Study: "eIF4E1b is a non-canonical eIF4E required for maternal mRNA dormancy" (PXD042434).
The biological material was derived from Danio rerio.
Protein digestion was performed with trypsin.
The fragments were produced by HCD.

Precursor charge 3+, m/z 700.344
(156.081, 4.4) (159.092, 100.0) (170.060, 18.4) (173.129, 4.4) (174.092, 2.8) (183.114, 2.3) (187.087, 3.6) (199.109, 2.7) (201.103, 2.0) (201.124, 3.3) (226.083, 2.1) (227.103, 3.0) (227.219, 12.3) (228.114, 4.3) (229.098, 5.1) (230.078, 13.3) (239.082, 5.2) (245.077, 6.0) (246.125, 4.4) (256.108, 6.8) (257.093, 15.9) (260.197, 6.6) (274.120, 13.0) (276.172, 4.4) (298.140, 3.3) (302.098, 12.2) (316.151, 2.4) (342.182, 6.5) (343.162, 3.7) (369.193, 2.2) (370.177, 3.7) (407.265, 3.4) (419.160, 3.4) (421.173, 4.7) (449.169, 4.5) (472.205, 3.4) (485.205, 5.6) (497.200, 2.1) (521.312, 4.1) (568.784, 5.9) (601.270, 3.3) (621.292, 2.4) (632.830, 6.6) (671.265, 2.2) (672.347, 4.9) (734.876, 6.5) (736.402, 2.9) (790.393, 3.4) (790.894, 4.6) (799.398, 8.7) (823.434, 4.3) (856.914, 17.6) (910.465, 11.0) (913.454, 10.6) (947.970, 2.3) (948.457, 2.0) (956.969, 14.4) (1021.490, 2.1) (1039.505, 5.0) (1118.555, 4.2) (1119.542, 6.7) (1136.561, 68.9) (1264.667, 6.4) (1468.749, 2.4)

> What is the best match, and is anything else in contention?
- WSIDEGFKPESSSQNFLK, probability 0.99

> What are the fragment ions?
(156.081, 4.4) [unknown] (159.092, 100.0) [immonium W] (170.060, 18.4) [unknown] (173.129, 4.4) [internal SI-CO] (174.092, 2.8) [unknown] (183.114, 2.3) [internal SI-H2O] (187.087, 3.6) [unknown] (199.109, 2.7) [internal PE-CO] (201.103, 2.0) [unknown] (201.124, 3.3) [internal SI] (226.083, 2.1) [unknown] (227.103, 3.0) [internal PE] (227.219, 12.3) [unknown] (228.114, 4.3) [unknown] (229.098, 5.1) [unknown] (230.078, 13.3) [unknown] (239.082, 5.2) [unknown] (245.077, 6.0) [internal DE] (246.125, 4.4) [a2] (256.108, 6.8) [b2-H2O] (257.093, 15.9) [unknown] (260.197, 6.6) [y2] (274.120, 13.0) [b2] (276.172, 4.4) [internal FK] (298.140, 3.3) [internal SID-H2O] (302.098, 12.2) [internal DEG] (316.151, 2.4) [internal SID] (342.182, 6.5) [unknown] (343.162, 3.7) [unknown] (369.193, 2.2) [b3-H2O] (370.177, 3.7) [unknown] (407.265, 3.4) [y3] (419.160, 3.4) [unknown] (421.173, 4.7) [unknown] (449.169, 4.5) [internal DEGF] (472.205, 3.4) [unknown] (485.205, 5.6) [unknown] (497.200, 2.1) [unknown] (521.312, 4.1) [y4] (568.784, 5.9) [y10 2+] (601.270, 3.3) [unknown] (621.292, 2.4) [unknown] (632.830, 6.6) [y11 2+] (671.265, 2.2) [unknown] (672.347, 4.9) [unknown] (734.876, 6.5) [y13 2+] (736.402, 2.9) [y6] (790.393, 3.4) [y14-H2O 2+] (790.894, 4.6) [y14-H2O 2+ M+1] (799.398, 8.7) [y14 2+] (823.434, 4.3) [y7] (856.914, 17.6) [y15 2+] (910.465, 11.0) [y8] (913.454, 10.6) [y16 2+] (947.970, 2.3) [y17-H2O 2+] (948.457, 2.0) [y17-NH3 2+] (956.969, 14.4) [y17 2+] (1021.490, 2.1) [y9-H2O] (1039.505, 5.0) [y9] (1118.555, 4.2) [y10-H2O] (1119.542, 6.7) [y10-NH3] (1136.561, 68.9) [y10] (1264.667, 6.4) [y11] (1468.749, 2.4) [y13]

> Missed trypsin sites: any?
There are none.